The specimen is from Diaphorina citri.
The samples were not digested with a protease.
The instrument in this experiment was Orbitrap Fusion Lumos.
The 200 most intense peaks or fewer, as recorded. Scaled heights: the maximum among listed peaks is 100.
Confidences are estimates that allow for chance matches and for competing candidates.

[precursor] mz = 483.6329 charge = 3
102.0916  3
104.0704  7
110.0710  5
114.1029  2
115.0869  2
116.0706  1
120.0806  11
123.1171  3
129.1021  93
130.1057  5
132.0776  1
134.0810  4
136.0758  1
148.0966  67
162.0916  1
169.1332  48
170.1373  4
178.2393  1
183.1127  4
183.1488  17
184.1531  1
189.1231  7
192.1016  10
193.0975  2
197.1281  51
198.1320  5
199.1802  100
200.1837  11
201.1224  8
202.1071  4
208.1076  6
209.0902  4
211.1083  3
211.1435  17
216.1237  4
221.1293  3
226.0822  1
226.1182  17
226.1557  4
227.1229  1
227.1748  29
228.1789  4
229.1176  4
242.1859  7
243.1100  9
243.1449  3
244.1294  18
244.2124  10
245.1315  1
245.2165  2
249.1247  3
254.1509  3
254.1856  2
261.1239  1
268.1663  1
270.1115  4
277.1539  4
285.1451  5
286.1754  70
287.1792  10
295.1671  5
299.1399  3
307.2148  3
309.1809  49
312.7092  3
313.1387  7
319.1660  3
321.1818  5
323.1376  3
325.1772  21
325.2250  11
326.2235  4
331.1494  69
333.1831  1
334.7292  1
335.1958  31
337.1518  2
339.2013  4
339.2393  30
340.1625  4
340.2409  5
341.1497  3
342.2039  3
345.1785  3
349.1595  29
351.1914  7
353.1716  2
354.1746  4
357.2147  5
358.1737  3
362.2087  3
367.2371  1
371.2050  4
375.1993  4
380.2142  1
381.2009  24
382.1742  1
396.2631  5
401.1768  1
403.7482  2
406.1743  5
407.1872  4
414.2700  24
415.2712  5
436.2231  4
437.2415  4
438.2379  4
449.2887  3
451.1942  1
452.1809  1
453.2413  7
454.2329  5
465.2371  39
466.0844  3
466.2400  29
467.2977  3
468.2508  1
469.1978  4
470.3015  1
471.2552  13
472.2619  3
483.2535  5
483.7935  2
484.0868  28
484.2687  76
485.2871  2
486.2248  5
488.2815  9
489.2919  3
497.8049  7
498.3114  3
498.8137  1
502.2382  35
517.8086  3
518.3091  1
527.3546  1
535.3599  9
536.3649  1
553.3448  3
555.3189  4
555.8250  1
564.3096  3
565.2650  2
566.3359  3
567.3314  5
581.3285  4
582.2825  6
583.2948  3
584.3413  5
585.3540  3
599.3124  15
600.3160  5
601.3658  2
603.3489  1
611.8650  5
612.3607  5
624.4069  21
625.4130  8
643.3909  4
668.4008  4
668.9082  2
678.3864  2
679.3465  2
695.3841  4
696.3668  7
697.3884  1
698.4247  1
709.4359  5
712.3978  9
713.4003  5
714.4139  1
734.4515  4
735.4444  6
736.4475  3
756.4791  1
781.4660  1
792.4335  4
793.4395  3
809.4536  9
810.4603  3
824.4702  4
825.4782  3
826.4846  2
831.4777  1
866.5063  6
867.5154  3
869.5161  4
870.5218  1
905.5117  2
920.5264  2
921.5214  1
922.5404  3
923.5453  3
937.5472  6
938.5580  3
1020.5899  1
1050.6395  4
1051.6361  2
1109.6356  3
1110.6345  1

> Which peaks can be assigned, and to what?
189.1231 y2 +VA, 286.1754 y3 +P, 414.2700 y4 +K, 527.3546 y5 +I, 624.4069 y6 +P, 312.7092 y6^2, 866.5063 y8 +NQ, 497.8049 y9^2 +K, 1109.6356 y10 +D, 555.3189 y10^2, 611.8650 y11^2 +L, 668.4008 y12^2 +L, 227.1748 b2 +IL, 922.5404 b8, 268.1663 y3-H2O, 396.2631 y4-H2O, 735.4444 y7-NH3, 489.2919 y9-NH3^2, 603.3489 y11-NH3^2, 905.5117 b8-NH3, 199.1802 a2, 325.2250 KPV internal, 339.2013 QPI internal, 339.2393 PIK internal, 340.1625 NQP internal, 342.2039 LLD internal, 357.2147 LDK internal, 358.1737 DKN internal, 371.2050 KNQ internal, 453.2413 NQPI internal, 467.2977 QPIK internal, 471.2552 LDKN internal, 535.3599 PIKPV internal, 200.1837 a2 13C, 228.1789 b2 13C, 287.1792 y3 13C, 340.2409 PIK internal 13C, 415.2712 y4 13C, 472.2619 LDKN internal 13C, 498.3114 y9^2 13C, 498.8137 y9^2 13C2, 536.3649 PIKPV internal 13C, 555.8250 y10^2 13C, 625.4130 y6 13C, 668.9082 y12^2 13C, 736.4475 y7-NH3 13C, 867.5154 y8 13C, 923.5453 b8 13C, 1110.6345 y10 13C

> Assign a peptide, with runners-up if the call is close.
ILLDKNQPIKPVA (very high, 99%)

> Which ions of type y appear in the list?
y2, y3, y4, y5, y6, y8, y9, y10, y11 and y12.